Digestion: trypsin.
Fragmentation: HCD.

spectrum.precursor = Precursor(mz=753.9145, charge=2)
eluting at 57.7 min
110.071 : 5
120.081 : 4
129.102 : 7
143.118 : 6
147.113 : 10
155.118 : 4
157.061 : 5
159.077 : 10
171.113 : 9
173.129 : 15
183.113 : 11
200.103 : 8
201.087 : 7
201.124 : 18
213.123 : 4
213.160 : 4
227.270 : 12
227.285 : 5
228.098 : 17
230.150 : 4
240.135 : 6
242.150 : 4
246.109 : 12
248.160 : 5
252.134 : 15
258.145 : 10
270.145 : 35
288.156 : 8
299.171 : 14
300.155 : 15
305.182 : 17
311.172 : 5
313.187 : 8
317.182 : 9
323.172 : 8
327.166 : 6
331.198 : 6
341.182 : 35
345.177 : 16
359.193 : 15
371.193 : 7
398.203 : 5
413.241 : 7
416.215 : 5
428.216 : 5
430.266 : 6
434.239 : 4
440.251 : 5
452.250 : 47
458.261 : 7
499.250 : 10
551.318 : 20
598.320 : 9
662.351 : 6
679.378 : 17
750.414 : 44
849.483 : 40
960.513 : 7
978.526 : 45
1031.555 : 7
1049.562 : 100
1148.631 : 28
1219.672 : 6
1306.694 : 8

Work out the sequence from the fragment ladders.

The neutral mass of the precursor (m/z 753.9145, 2+) is 1505.814 Da.

The y ladder begins at 19.018 (water plus a proton) and is read from the C-terminus:
y1 147.113: +128.095 = K
y2 248.160: +101.047 = T
y3 305.182: +57.022 = G
y4 452.250: +147.068 = F
y5 551.318: +99.068 = V
y6 679.378: +128.060 = Q
y7 750.414: +71.036 = A
y8 849.483: +99.069 = V
y9 978.526: +129.043 = E
y10 1049.562: +71.036 = A
y11 1148.631: +99.069 = V
y12 1219.672: +71.041 = A
y13 1306.694: +87.022 = S
Between the last y ion and the whole peptide (MH+): 200.13 = tentatively L/I + S, or T + V, order unknown

In the b series, reading runs from the N-terminus and begins at a proton (1.007):
b2 201.124: +200.117 = tentatively L/I + S, or T + V, order unknown
b3 288.156: +87.032 = S
b4 359.193: +71.037 = A
b5 458.261: +99.068 = V

The steps fix <200.117>SAVAEVAQVFGTK, where a mass stands for residues that they leave open.

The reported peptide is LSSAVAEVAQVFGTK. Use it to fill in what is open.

200.117 = LS (calculated 200.116)
Total: 1505.809 Da calculated, 1505.814 Da from the precursor.

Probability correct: 99%
Annotation: y10 = 1049.562, y4 = 452.250, y9 = 978.526, y7 = 750.414, y8 = 849.483, b3-H2O = 270.145, b4-H2O = 341.182, y11 = 1148.631, y5 = 551.318, b2 = 201.124, y3 = 305.182, internal-SSA-H2O = 228.098, y6 = 679.378, internal-SSAV = 345.177, internal-VAE = 300.155, b4 = 359.193, a2 = 173.129, internal-VAQ = 299.171, internal-SSA = 246.109, b2-H2O = 183.113, y1 = 147.113, internal-SAV = 258.145, internal-SA = 159.077, internal-AV = 171.113, internal-AQ = 200.103, y13 = 1306.694, b3 = 288.156, internal-AE = 201.087, internal-AVAE = 371.193, y10-H2O = 1031.555, y9-H2O = 960.513, y1-H2O = 129.102, b5 = 458.261, y12 = 1219.672, a5 = 430.266, y6-NH3 = 662.351, internal-SAV-H2O = 240.135, internal-AV-CO = 143.118, a4 = 331.198, b5-H2O = 440.251, y2 = 248.160, internal-EVAQ = 428.216, internal-AVA = 242.150, y4-H2O = 434.239, y2-H2O = 230.150, immonium F = 120.081